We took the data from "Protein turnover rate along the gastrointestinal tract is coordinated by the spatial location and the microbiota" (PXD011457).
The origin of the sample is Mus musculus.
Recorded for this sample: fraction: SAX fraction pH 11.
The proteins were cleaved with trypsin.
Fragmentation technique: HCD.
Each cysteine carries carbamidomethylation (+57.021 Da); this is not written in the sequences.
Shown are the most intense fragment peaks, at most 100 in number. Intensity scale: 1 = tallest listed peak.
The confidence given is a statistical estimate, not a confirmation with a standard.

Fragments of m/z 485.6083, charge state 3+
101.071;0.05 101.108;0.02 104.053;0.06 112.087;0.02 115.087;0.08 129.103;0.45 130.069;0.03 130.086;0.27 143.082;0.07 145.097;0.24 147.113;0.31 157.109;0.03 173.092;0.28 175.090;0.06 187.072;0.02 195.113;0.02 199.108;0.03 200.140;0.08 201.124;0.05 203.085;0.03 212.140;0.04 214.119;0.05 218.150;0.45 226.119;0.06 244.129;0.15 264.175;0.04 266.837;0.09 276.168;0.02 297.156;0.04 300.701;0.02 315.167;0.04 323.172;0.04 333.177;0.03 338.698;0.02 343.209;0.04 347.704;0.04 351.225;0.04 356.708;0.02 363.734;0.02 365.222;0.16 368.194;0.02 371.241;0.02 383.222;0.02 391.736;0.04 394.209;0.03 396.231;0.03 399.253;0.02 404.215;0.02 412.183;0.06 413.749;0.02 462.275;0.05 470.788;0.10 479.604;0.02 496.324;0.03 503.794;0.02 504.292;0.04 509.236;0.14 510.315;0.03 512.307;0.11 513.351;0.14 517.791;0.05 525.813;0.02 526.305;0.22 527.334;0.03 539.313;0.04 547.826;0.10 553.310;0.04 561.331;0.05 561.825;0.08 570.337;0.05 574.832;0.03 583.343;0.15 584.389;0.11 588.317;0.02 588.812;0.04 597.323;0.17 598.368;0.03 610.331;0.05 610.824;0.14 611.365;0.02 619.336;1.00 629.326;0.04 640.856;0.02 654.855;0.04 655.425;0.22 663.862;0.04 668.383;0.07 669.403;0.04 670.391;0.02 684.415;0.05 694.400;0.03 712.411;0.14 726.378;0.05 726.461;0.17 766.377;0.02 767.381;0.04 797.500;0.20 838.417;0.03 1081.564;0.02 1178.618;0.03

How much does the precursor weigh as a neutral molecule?
M = (m/z − 1.00728) × 3 = 1453.803 Da.

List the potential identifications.
* RTLRTTPPQADAK 99%

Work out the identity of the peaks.
147.11  y1
218.15  y2
333.18  y3
404.22  y4
629.33  y6
315.17  y6^2+
726.38  y7
371.24  b3
264.18  b4^2+
365.22  b6^2+
413.75  b7^2+
462.28  b8^2+
526.31  b9^2+
561.83  b10^2+
619.34  b11^2+
654.86  b12^2+
129.10  y1-18
130.09  y1-17
200.14  y2-18
201.12  y2-17
640.86  y12-18^2+
510.32  b4-17
611.37  b5-17
712.41  b6-17
356.71  b6-17^2+
517.79  b9-17^2+
553.31  b10-17^2+
610.33  b11-18^2+
610.82  b11-17^2+
479.60  prec-18^3+
187.07  AD internal
195.11  PP internal
199.11  TP internal
226.12  PQ internal
297.16  PQA internal
323.17  PPQ internal
394.21  PPQA internal
412.18  PQAD internal
509.24  PPQAD internal
101.07  imm(Q)
101.11  imm(K)
112.09  imm(R-17)

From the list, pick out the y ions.
y1, y2, y3, y4, y6 and y7.

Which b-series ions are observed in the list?
b3, b4, b6, b7, b8, b9, b10, b11 and b12.